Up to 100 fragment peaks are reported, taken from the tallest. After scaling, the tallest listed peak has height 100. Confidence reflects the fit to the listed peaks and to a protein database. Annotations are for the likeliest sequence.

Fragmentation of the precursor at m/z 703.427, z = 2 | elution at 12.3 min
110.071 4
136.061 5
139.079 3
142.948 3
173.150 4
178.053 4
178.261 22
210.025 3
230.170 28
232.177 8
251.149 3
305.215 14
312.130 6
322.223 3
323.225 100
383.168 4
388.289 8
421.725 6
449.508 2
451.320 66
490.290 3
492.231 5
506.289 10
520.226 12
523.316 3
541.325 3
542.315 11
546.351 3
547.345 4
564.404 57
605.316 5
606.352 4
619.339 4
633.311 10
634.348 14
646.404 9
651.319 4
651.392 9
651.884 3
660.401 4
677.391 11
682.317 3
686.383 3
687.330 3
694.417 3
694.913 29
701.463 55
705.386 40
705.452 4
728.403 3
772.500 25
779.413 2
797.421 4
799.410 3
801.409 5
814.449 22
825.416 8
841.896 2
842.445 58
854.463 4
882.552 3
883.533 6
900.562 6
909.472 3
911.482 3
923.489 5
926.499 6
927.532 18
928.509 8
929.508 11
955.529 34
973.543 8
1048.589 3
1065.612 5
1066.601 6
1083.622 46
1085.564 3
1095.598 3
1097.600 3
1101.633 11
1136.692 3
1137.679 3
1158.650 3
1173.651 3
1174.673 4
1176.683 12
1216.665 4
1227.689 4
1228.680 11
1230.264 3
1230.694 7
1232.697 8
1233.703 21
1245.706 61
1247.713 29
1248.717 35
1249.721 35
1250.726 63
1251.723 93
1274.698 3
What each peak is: 110.071 -> H immonium | 305.215 -> whole tag | 421.725 -> b5²⁺ | 451.320 -> y1 | 506.289 -> b2 | 564.404 -> y2 | 606.352 -> a3 | 634.348 -> b3 | 677.391 -> a4 | 694.417 -> precursor-H2O²⁺ | 694.913 -> precursor-NH3²⁺ | 701.463 -> y3 | 705.386 -> b4 | 772.500 -> y4 | 814.449 -> a5 | 825.416 -> b5-NH3 | 842.445 -> b5 | 883.533 -> y5-NH3 | 900.562 -> y5 | 927.532 -> a6 | 955.529 -> b6
First choice: [TMTpro]-NSQAHLK[TMTpro]
Match probability: 95%
Mods: a TMTpro tag on the N-terminus and a TMTpro tag on K7 | Chemical formula: C49[13C]14H106N14[15N]4O17 | Intensity explained: 36% | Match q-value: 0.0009 | Measured neutral mass: 1404.839 Da

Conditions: The sample was sourced from Mus musculus. Sample details: material: heart. The protease here was trypsin. These are HCD spectra acquired on Orbitrap Fusion Lumos.